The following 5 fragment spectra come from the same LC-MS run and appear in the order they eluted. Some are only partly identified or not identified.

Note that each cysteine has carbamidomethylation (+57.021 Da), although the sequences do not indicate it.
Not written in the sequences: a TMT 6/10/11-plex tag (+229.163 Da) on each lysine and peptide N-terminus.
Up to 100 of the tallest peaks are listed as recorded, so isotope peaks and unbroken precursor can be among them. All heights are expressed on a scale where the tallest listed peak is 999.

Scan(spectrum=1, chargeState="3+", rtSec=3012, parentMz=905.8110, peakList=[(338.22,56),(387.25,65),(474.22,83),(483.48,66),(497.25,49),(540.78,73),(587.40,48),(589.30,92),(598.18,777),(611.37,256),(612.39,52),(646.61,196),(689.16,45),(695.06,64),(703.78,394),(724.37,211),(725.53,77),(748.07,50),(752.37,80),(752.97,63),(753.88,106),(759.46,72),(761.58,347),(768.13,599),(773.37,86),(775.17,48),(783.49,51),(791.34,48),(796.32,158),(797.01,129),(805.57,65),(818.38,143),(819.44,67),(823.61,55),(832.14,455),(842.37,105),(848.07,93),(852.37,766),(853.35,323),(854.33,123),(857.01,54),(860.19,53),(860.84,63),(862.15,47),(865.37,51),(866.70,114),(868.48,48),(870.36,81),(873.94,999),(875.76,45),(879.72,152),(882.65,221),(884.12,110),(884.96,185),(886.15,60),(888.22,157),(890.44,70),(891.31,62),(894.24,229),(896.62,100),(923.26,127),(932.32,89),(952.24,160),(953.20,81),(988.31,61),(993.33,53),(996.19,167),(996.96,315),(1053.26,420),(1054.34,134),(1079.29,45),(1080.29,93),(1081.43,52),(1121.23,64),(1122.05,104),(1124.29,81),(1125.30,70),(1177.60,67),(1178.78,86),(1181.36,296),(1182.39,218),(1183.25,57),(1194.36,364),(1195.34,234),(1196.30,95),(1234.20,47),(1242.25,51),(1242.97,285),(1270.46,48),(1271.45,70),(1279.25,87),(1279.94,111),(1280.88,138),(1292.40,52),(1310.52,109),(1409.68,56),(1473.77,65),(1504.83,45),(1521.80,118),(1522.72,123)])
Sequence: KGEGYSNPNEGATVEIHLEGR
P(correct): 99%
Not ruled out: none close
Theoretical neutral mass: 2714.4030 Da
Intensity explained: 49%
Cleavages seen: 13 of 20
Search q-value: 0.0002
Source protein: Peptidyl-prolyl cis-trans isomerase FKBP5 (FKBP5, Q13451)
Location: 155-175
Ions assigned: b3^2 (387.25); y4 (474.22); b5^2 (497.25); b7^2 (598.18); y12-H2O^2 or b8^2 (646.61); b9^2 or y13-H2O^2 (703.78); y6 (724.37); y6 iso1 (725.53); y14-H2O^2 (752.37); y14^2 (761.58); b10^2 (768.13); b3 (773.37); b11^2 (796.32); y15^2 (818.38); b12^2 (832.14); b13^2 (882.65); b14^2 (932.32); y8 (952.24); y8 iso1 (953.20); b5 (993.33); b15^2 (996.96); y9 (1053.26); y9 iso1 (1054.34); b6 (1080.29); b6 iso1 (1081.43); y10 (1124.29); y10 iso1 (1125.30); y11 (1181.36); y11 iso1 (1182.39); b7 (1194.36); b7 iso1 (1195.34); b19^2 (1242.97); y12-H2O (1292.40); y12 (1310.52)

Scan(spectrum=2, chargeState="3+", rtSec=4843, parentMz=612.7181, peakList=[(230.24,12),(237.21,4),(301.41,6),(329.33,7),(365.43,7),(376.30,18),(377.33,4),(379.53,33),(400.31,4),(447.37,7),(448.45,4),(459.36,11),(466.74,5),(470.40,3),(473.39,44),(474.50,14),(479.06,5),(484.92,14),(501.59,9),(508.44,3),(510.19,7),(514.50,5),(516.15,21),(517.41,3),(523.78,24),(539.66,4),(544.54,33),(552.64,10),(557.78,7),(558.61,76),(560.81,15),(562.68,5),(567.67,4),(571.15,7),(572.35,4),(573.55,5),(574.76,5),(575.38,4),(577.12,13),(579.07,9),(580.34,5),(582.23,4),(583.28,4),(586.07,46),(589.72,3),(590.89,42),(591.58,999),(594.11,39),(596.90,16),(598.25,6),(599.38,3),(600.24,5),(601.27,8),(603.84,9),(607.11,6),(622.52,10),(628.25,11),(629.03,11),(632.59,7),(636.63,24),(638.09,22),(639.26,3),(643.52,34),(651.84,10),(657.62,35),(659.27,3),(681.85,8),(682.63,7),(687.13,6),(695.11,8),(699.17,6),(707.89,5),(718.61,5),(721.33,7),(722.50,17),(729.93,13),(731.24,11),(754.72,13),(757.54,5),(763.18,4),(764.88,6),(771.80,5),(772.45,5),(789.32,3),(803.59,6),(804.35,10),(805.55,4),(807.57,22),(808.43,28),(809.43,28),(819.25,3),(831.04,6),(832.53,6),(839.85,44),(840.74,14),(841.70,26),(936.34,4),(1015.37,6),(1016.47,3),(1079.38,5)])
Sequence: VAKPNFVVM(+15.99)K
P(correct): 90%
Not ruled out: none close
Theoretical neutral mass: 1835.1311 Da
Intensity explained: 7%
Cleavages seen: 3 of 9
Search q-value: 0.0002
Source protein: N-alpha-acetyltransferase 35, NatC auxiliary subunit (NAA35, Q5VZE5)
Location: 686-695
Ions assigned: b3^2 (379.53); b6^2 (558.61); b8^2 (657.62)

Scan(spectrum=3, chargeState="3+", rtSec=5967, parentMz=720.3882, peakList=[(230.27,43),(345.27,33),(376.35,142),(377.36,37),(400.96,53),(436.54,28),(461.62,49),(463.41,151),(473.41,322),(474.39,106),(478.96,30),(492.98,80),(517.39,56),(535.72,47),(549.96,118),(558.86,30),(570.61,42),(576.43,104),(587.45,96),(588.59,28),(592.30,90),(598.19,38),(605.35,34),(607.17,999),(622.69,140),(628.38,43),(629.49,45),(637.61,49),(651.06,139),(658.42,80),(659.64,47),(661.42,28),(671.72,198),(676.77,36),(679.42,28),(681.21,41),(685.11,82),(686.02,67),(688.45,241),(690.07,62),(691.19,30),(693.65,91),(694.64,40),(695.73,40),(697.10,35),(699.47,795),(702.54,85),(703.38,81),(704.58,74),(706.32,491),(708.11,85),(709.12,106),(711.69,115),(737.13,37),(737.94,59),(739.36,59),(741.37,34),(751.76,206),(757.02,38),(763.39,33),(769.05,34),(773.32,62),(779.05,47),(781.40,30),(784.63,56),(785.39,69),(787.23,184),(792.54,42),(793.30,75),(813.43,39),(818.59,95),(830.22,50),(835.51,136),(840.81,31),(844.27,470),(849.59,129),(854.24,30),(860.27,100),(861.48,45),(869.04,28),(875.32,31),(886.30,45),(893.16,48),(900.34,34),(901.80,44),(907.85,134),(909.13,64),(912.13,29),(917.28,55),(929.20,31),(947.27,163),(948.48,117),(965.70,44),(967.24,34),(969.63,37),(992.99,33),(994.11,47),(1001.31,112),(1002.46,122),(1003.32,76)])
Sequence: DGRLEALLDECANPK
P(correct): 99%
Not ruled out: none close
Theoretical neutral mass: 2158.1458 Da
Intensity explained: 30%
Cleavages seen: 7 of 14
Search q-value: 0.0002
Source protein: Divergent protein kinase domain 2A (DIPK2A, Q8NDZ4)
Location: 392-406
Ions assigned: b1 (345.27); y1 (376.35); y1 iso1 (377.36); y2 (473.41); y2 iso1 (474.39); y3 (587.45); b9^2 (607.17); y4 (658.42); b11^2 (751.76); b12^2 (787.23); y5 (818.59); b13^2 (844.27); y14^2 (907.85)

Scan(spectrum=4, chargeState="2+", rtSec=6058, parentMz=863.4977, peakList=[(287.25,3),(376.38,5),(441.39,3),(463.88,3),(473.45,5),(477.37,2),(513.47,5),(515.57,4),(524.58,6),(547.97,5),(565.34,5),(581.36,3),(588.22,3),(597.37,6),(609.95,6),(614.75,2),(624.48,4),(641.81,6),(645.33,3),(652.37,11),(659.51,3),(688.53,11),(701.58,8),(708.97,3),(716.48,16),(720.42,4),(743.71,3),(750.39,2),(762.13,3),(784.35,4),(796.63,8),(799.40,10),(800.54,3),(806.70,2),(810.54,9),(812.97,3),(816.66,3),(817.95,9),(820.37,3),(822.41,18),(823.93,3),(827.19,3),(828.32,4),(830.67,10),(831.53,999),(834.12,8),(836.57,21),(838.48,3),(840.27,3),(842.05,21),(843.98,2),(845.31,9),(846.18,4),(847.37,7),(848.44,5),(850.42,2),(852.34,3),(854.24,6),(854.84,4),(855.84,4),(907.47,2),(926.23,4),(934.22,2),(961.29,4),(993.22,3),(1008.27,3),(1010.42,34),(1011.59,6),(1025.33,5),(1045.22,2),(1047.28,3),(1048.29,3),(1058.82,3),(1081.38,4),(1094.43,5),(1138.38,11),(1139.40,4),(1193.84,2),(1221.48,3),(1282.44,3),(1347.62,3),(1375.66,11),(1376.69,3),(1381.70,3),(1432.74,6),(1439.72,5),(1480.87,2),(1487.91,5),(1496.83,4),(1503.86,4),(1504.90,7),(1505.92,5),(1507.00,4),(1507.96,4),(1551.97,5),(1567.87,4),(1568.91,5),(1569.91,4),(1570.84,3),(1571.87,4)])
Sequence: GPGM(+15.99)GAPLVSVAVVAR
P(correct): 60%
Not ruled out: something else - 40%
Ions assigned: y10 (1010.42); y10 iso1 (1011.59)

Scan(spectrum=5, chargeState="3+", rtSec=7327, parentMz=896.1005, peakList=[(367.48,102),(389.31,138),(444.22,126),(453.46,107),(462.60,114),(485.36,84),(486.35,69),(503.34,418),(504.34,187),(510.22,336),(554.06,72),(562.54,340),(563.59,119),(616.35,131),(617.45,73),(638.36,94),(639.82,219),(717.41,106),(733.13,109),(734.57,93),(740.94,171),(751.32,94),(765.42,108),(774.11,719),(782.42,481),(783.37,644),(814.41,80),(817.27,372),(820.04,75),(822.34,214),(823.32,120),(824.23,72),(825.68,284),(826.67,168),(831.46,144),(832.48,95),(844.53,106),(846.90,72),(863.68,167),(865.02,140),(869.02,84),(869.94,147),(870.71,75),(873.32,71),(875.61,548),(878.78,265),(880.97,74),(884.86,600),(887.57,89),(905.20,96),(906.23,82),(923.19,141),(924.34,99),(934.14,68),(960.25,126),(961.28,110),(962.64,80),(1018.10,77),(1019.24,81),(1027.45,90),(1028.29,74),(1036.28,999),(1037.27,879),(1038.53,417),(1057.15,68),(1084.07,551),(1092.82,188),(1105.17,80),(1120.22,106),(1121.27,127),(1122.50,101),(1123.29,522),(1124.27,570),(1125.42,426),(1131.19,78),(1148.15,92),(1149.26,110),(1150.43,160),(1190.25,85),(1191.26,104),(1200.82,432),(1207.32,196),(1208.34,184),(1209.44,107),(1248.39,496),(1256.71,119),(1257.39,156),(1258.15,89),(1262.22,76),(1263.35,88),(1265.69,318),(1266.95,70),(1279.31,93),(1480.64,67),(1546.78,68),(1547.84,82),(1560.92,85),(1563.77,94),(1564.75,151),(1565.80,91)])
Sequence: TCM(+15.99)IATISPGMASCENTLNTLR
P(correct): 99%
Not ruled out: none close
Theoretical neutral mass: 2685.2797 Da
Intensity explained: 29%
Cleavages seen: 15 of 21
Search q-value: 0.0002
Source protein: Kinesin-like protein KIF2A (KIF2A, O00139)
Location: 524-545
Ions assigned: y4 (503.34); y4 iso1 (504.34); y5 (616.35); y11^2 (639.82); y6 (717.41); b4-H2O (733.13); b4 (751.32); y14^2 (782.42); b5 (822.34); b5 iso1 (823.32); y15^2 (825.68); y7 (831.46); y7 iso1 (832.48); b14^2 (863.68); y16-H2O^2 (873.32); b6-H2O (905.20); b6 (923.19); b6 iso1 (924.34); y8 (960.25); b7 or b17^2 (1036.28); y9 (1120.22); b8 (1123.29); b19^2 (1149.26); y10 (1207.32); y10 iso1 (1208.34); b21^2 (1256.71)

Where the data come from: Sample species: Homo sapiens. Conditions of this sample: run type: fraction series; material: hiPSC-derived pancreatic endocrine cells and adult pancreatic islets (mixed in TMT pool); extract: basic pH reversed-phase peptide fraction. For digestion, trypsin was used. Peptides were fragmented with CID and the spectra were recorded on Orbitrap Fusion. MS2 resolution: low (0.5 m/z tolerance).